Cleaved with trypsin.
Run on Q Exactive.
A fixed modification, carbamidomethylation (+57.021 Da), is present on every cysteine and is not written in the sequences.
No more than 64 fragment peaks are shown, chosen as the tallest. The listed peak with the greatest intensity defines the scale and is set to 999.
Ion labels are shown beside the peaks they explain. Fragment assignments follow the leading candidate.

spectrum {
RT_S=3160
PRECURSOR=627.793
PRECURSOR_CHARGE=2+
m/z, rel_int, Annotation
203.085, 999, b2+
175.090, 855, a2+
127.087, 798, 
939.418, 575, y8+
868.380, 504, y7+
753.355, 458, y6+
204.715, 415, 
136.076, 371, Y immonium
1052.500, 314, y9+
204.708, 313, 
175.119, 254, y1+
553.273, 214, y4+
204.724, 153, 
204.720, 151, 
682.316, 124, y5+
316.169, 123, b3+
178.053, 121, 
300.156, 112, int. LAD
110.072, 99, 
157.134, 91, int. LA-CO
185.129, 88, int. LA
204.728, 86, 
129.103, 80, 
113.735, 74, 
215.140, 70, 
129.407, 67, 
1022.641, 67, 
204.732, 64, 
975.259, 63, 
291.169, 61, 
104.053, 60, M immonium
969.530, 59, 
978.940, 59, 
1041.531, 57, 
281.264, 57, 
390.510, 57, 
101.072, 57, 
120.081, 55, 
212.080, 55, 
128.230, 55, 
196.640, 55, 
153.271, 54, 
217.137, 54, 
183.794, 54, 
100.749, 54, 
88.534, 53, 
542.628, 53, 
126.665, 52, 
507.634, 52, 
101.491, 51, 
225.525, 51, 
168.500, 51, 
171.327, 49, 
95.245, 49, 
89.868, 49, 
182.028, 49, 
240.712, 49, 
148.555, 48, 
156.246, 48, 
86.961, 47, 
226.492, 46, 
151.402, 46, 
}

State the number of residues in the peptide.
A total of 11 residues.

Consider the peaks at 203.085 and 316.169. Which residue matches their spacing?
The gap comes to 113.084. The residue that fits is leucine or isoleucine (L/I), residue mass 113.084.

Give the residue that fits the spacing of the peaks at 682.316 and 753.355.
The observed gap, 71.039, agrees with the residue mass of alanine (A), 71.037.

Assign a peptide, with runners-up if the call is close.
AMLADAENYTR, 0.99

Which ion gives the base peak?
m/z 203.085 is b2+: the first 2 residues (AM), charge 1+.

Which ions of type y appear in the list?
y1, y4, y5, y6, y7, y8 and y9.

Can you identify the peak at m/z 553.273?
You are looking at y4+ at m/z 553.273, which corresponds to the last 4 residues (NYTR), charge 1+.

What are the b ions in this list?
b2 and b3.